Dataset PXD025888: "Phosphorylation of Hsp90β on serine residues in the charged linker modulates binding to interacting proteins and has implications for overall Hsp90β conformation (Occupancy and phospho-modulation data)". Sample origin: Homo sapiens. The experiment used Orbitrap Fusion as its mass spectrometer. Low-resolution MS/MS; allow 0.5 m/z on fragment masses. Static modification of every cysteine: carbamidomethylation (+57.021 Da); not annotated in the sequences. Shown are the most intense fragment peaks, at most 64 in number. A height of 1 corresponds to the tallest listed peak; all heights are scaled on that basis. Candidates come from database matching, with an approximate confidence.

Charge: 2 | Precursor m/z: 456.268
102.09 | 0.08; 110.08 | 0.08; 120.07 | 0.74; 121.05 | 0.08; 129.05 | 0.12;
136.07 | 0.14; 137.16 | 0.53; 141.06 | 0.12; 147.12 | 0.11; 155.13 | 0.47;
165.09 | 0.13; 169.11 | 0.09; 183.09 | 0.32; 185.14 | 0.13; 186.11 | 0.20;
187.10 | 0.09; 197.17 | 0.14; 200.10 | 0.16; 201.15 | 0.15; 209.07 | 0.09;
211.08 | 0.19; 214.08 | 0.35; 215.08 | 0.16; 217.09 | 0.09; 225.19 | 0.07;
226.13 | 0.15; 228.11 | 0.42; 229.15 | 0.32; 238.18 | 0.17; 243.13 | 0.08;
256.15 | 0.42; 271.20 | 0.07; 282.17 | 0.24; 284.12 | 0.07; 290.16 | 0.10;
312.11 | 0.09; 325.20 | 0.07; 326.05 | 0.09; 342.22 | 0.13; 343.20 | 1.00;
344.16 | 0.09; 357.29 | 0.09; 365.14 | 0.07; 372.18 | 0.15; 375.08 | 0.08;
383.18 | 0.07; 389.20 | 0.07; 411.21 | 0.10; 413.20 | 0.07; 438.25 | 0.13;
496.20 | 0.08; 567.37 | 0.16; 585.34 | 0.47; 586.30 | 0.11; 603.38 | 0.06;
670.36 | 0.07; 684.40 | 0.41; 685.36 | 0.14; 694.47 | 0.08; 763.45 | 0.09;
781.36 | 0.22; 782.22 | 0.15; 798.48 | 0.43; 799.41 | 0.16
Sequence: INVELSTK[Label:13C(6)15N(2)]
Certainty: very high
Other possibilities: none in contention
Modifications: a heavy SILAC label on K8
Chemical formula: C33[13C]6H70N8[15N]2O14
Theoretical neutral mass: 910.5215 Da
Matched intensity: 45%
Backbone bonds with an ion: 6 of 7
Order taken from the database: E4-L5
Assignments: 137.16 [y1-H2O+], 155.13 [y1+], 200.10 [a2+], 211.08 [b2-NH3+], 228.11 [b2+], 238.18 [y2-H2O+], 256.15 [y2+], 284.12 [y5-H2O++], 325.20 [y3-H2O+], 343.20 [y3+], 438.25 [b4-H2O+ or y4-H2O+], 585.34 [y5+], 586.30 [y5+ iso1], 684.40 [y6+], 685.36 [y6+ iso1], 798.48 [y7+], 799.41 [y7+ iso1]